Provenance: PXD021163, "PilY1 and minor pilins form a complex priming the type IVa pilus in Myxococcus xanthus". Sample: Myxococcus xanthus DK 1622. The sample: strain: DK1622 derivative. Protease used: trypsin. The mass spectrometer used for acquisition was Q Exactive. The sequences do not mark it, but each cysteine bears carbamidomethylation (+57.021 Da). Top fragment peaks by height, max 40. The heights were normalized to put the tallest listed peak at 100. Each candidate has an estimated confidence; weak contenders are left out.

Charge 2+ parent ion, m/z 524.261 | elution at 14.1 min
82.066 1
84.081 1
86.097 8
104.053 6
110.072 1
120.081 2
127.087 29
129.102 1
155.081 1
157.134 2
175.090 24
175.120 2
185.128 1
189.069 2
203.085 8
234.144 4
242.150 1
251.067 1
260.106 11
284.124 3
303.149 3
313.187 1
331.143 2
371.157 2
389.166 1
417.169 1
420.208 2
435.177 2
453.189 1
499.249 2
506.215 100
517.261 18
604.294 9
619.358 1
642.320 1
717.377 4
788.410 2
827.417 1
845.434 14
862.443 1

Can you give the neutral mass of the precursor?
The calculation (m/z − 1.00728) × 2 returns 1046.507 Da.

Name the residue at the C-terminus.
Lysine [K].

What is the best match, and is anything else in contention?
AMGALSPGESK
How sure: 0.99

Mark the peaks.
127.087 PG-28 internal; 175.090 a2; 517.261 y5; 845.434 y9; 260.106 b3; 604.294 y6; 86.097 imm L/I; 203.085 b2; 104.053 imm M; 717.377 y7; 234.144 y2; 284.124 PGE internal; 303.149 a4; 157.134 AL-28 internal; 331.143 b4; 371.157 SPGE internal; 499.249 y5-18; 189.069 MG internal; 420.208 y4; 788.410 y8; 129.102 y1-18; 185.128 AL internal; 155.081 PG internal; 827.417 y9-18; 242.150 GAL internal; 84.081 imm K-17

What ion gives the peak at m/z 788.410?
m/z 788.410 is identified as y8, representing the last 8 residues (ALSPGESK), charge 1+.

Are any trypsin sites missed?
None present.